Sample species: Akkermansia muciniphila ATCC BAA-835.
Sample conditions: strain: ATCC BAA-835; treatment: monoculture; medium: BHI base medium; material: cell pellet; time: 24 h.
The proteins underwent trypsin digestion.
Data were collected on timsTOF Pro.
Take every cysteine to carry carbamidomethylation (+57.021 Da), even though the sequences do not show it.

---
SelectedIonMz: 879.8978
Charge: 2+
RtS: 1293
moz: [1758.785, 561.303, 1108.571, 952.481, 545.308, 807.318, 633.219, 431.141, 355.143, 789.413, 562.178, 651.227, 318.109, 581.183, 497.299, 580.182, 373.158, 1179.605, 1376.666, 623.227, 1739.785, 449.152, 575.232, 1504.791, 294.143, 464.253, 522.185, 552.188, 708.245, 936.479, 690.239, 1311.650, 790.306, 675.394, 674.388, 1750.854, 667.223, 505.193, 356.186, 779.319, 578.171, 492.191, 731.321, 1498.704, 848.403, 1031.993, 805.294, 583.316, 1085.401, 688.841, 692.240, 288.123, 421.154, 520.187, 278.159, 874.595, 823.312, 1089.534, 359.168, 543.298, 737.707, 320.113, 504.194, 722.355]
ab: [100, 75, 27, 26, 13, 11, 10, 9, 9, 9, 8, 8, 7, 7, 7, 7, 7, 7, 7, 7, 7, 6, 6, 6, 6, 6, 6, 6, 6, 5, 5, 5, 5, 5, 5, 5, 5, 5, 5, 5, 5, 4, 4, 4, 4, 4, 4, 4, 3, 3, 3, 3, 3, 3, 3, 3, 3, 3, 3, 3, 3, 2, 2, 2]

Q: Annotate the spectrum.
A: {"y2": 294.143, "b3": 318.109, "a4": 421.154, "b4-H2O": 431.141, "b4": 449.152, "y4": 464.253, "y5": 561.303, "b5-H2O": 562.178, "b5": 580.182, "b6-H2O": 633.219, "b6": 651.227, "y6": 674.388, "b7-H2O": 690.239, "b7": 708.245, "a8": 779.319, "y7": 789.413, "b8": 807.318, "y8": 952.481, "b10": 1085.401, "y10": 1108.571, "y11": 1179.605, "y14": 1498.704, "precursor": 1758.785}

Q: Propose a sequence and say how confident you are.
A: EMGMMAGVYDIPGIM(+15.99)K, confident, 99%

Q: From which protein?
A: Uncharacterized protein (Amuc_0513, B2UNY1), residues 72 to 87.

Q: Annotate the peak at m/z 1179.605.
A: That peak, m/z 1179.605, is y11: the last 11 residues (AGVYDIPGIMK), charge 1+.

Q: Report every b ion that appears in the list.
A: b3, b4, b5, b6, b7, b8 and b10.

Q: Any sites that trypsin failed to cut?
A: Missed sites: 0.